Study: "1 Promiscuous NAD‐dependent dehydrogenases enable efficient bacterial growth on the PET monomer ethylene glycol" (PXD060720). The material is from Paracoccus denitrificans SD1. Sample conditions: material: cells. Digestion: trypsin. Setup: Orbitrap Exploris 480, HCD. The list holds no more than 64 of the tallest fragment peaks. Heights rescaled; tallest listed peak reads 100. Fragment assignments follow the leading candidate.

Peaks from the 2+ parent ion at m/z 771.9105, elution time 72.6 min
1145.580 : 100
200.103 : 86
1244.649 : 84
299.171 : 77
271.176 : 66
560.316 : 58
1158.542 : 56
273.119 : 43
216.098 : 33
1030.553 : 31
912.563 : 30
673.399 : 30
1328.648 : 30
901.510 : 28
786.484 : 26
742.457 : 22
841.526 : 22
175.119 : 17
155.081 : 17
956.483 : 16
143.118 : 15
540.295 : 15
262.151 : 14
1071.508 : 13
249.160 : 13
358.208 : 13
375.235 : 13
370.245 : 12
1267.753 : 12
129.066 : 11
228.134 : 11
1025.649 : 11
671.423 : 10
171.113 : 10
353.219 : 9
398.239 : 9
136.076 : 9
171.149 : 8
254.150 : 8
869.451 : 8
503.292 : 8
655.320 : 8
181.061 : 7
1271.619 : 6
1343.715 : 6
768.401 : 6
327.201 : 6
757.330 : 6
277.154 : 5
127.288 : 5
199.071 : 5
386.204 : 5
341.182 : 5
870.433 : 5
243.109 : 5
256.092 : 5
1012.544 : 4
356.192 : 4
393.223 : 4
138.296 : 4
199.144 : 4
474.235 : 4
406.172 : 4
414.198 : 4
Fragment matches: 175.12 y1, 262.15 y2, 375.24 y3, 503.29 y4, 560.32 y5, 673.40 y6, 786.48 y7, 901.51 y8, 1030.55 y9, 1145.58 y10, 1244.65 y11, 1343.72 y12, 129.07 b2, 200.10 b3, 299.17 b4, 398.24 b5, 757.33 b8, 358.21 y3-NH3, 1012.54 y9-H2O, 271.18 a4, 370.25 a5, 143.12 internal AV-CO, 171.11 internal AV, 171.15 internal VV-CO, 199.14 internal VV, 228.13 internal GAV, 327.20 internal GAVV
Match: AGAVVDEDLLGQLSR (0.99)
Modifications: none | Mass error: +1.0 ppm | Observed mass: 1541.806 Da
Apparently also in the isolation window: SQGISDSTLDFAFR, 2+, precursor 772.37. Ions: 216.10 b2, 273.12 b3, 386.20 b4, 393.22 y3, 540.30 y4, 655.32 y5, 768.40 y6, 869.45 y7, 956.48 y8, 1071.51 y9, 1158.54 y10, 1271.62 y11, 1328.65 y12